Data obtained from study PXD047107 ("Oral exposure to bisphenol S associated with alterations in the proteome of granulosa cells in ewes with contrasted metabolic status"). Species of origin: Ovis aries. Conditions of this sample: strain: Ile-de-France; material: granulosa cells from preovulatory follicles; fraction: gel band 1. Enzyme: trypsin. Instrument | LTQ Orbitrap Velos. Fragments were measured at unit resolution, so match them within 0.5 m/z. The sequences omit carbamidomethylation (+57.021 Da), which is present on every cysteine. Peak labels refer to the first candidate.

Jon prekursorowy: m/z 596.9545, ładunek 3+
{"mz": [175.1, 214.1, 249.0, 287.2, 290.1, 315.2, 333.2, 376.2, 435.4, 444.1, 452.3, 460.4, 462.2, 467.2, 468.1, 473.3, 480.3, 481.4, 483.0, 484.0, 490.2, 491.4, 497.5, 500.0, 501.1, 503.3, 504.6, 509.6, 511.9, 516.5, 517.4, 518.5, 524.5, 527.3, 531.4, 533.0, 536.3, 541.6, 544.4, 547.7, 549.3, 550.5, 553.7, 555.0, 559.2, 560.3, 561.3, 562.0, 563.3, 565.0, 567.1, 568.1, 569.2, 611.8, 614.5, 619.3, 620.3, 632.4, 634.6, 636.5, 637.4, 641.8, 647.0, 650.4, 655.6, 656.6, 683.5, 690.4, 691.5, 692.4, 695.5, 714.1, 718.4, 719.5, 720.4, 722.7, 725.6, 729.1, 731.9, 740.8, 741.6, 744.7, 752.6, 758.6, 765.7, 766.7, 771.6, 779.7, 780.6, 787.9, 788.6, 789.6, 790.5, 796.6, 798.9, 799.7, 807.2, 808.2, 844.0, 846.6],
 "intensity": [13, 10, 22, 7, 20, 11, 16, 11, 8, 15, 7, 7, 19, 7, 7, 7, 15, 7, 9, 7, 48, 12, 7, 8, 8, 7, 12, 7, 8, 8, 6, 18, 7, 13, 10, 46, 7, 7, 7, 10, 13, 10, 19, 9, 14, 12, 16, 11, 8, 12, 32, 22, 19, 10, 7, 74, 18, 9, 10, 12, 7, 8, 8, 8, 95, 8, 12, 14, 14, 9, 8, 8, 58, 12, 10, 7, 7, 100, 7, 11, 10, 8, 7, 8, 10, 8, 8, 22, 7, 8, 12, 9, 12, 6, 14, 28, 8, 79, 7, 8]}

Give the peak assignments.
ion	m/z
b2 or y1	175.1
b3-H2O	214.1
b4	333.2
y3	376.2
b5-H2O	462.2
y4-NH3	473.3
b5	480.3
y4	490.2
y4 iso1	491.4
b10 2+	536.3
y9 2+	561.3
y10 2+	611.8
y5	619.3
y5 iso1	620.3
y11 2+	655.6
y6	718.4
y6 iso1	719.5
y12 2+	729.1
y13 2+	779.7
y14 2+ or b15 2+	808.2

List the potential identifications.
SSGTFSTKFQVENSNR
How sure: 0.99

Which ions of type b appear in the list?
b4, b5 and b10.

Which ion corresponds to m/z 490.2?
The m/z 490.2 peak is y4, meaning the last 4 residues (NSNR), charge 1+.